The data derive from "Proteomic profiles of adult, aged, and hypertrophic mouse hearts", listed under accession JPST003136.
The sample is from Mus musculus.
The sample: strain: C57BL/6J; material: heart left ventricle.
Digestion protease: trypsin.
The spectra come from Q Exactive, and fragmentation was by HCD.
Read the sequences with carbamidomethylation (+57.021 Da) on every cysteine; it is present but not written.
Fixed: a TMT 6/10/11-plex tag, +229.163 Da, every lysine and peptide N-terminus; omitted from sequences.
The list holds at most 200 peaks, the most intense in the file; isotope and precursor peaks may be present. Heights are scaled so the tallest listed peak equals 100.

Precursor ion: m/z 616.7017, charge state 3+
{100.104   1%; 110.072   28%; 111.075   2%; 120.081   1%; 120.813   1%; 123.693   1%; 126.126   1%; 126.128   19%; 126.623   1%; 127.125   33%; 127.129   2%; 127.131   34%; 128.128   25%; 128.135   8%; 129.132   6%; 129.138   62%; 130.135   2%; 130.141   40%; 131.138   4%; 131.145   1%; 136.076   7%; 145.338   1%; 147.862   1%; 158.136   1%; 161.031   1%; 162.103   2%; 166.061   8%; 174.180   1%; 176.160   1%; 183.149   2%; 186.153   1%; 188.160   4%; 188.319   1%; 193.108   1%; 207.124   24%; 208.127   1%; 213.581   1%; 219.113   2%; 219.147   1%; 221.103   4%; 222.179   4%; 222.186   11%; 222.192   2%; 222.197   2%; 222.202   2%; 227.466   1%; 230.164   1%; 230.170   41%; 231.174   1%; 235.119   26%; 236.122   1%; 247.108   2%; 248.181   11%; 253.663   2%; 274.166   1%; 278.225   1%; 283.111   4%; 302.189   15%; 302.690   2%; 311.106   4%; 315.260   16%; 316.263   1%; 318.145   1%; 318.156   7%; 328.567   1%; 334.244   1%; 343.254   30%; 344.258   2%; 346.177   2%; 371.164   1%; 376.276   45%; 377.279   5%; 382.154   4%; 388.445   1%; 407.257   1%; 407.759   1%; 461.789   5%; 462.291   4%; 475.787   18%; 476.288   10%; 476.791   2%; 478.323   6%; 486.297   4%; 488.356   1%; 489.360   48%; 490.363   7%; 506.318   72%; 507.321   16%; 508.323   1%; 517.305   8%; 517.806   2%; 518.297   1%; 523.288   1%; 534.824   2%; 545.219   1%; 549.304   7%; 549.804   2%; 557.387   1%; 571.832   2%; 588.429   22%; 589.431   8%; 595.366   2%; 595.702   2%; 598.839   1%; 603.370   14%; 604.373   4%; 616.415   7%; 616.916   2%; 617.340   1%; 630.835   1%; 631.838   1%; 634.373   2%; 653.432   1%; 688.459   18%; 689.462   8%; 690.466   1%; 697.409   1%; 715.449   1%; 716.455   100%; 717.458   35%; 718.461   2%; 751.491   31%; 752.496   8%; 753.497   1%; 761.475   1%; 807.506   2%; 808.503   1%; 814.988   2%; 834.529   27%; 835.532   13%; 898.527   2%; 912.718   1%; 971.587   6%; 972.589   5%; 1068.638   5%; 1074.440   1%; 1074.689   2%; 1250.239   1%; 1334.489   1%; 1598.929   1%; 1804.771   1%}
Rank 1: IYPLPHM(ox)YVIK
Conf.: 99%
Calculated monoisotopic mass: 1847.0785 Da
Mass error: +2.6 ppm
Matched intensity: 85%
Backbone bonds with an ion: 10 of 10
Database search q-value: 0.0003
Species: Mus musculus
Marked peaks:
- H immonium, 110.072
- H immonium isotope, 111.075
- tag reporter, 126.126
- tag reporter, 126.128
- tag reporter, 127.125
- tag reporter, 127.129
- tag reporter, 127.131
- tag reporter, 128.128
- tag reporter, 128.135
- tag reporter, 129.132
- tag reporter, 129.138
- tag reporter, 130.135
- tag reporter, 130.141
- tag reporter, 131.138
- tag reporter, 131.145
- Y immonium, 136.076
- internal-PH-CO, 207.124
- internal-PH-CO isotope, 208.127
- cleaved tag, 230.170
- cleaved tag isotope, 231.174
- internal-PH, 235.119
- internal-PH isotope, 236.122
- internal-M(ox)Y-CO, 283.111
- internal-M(ox)Y, 311.106
- a_1+, 315.260
- a_1+ isotope, 316.263
- b_1+, 343.254
- b_1+ isotope, 344.258
- y_1+, 376.276
- y_1+ isotope, 377.279
- internal-PHM(ox), 382.154
- b_6++, 475.787
- b_6++ isotope, 476.288
- b_6++ 2nd isotope, 476.791
- a_2+, 478.323
- y_6-CH4SO++, 486.297
- y_2+, 489.360
- y_2+ isotope, 490.363
- b_2+, 506.318
- b_2+ isotope, 507.321
- b_2+ 2nd isotope, 508.323
- y_6++, 518.297
- internal-PHM(ox)Y, 545.219
- b_7++, 549.304
- b_7++ isotope, 549.804
- y_3+, 588.429
- y_3+ isotope, 589.431
- parent-CH4SO+++, 595.366
- parent-CH4SO+++ isotope, 595.702
- b_3+, 603.370
- b_3+ isotope, 604.373
- b_8++, 630.835
- a_4+, 688.459
- a_4+ isotope, 689.462
- a_4+ 2nd isotope, 690.466
- b_4+, 716.455
- b_4+ isotope, 717.458
- b_4+ 2nd isotope, 718.461
- y_4+, 751.491
- y_4+ isotope, 752.496
- y_4+ 2nd isotope, 753.497
- y_5-CH4SO+, 834.529
- y_5-CH4SO+ isotope, 835.532
- y_5+, 898.527
- y_6-CH4SO+, 971.587
- y_6-CH4SO+ isotope, 972.589
- y_7-CH4SO+, 1068.638